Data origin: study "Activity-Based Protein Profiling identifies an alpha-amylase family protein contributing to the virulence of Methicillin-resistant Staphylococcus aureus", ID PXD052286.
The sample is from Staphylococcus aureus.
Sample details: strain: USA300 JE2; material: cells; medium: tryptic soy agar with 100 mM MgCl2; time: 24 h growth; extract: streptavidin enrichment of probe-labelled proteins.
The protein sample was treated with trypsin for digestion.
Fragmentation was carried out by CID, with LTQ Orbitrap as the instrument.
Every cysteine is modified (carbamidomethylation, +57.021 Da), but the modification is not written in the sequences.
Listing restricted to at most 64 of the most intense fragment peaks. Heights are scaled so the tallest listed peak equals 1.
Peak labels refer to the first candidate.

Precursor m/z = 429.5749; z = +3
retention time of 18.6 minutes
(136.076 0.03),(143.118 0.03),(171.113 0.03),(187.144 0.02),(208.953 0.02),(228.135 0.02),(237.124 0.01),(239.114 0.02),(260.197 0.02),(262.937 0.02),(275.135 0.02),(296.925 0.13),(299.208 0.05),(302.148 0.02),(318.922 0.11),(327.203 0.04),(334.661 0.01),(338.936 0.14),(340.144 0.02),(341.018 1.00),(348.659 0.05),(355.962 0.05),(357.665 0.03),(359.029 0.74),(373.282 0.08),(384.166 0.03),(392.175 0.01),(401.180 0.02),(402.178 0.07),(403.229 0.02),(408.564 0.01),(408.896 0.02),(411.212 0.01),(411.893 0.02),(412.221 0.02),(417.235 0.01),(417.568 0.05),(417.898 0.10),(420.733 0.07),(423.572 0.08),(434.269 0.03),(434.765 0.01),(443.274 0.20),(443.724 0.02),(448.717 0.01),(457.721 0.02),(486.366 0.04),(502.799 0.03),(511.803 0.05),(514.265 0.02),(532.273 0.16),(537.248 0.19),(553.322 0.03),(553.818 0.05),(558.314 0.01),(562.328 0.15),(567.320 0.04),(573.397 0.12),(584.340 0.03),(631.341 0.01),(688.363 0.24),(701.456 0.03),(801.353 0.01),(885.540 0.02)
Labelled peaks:
m/z 260.197: y2
m/z 373.282: y3
m/z 187.144: y3²⁺
m/z 486.366: y4
m/z 573.397: y5
m/z 701.456: y6
m/z 885.540: y8
m/z 443.274: y8²⁺
m/z 511.803: y9²⁺
m/z 562.328: y10²⁺
m/z 402.178: b3
m/z 357.665: b6²⁺
m/z 801.353: b7
m/z 401.180: b7²⁺
m/z 457.721: b8²⁺
m/z 514.265: b9²⁺
m/z 434.269: y8-H2O²⁺
m/z 434.765: y8-NH3²⁺
m/z 502.799: y9-H2O²⁺
m/z 553.322: y10-H2O²⁺
m/z 553.818: y10-NH3²⁺
m/z 384.166: b3-H2O
m/z 348.659: b6-H2O²⁺
m/z 392.175: b7-H2O²⁺
m/z 448.717: b8-H2O²⁺
m/z 237.124: a2
m/z 423.572: p-H2O³⁺
m/z 136.076: imm Y
Best match: YTHPSQSLIIK
ID confidence: firm, 99%
Chemical formula: C59H95N15O17
Calculated monoisotopic mass: 1285.7030 Da
Error: -0.1 ppm
Matched intensity: 27%
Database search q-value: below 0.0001
Organism: Staphylococcus aureus
Precursor neutral mass: 1285.703 Da
Order taken from the database: P4-S5, I10-K11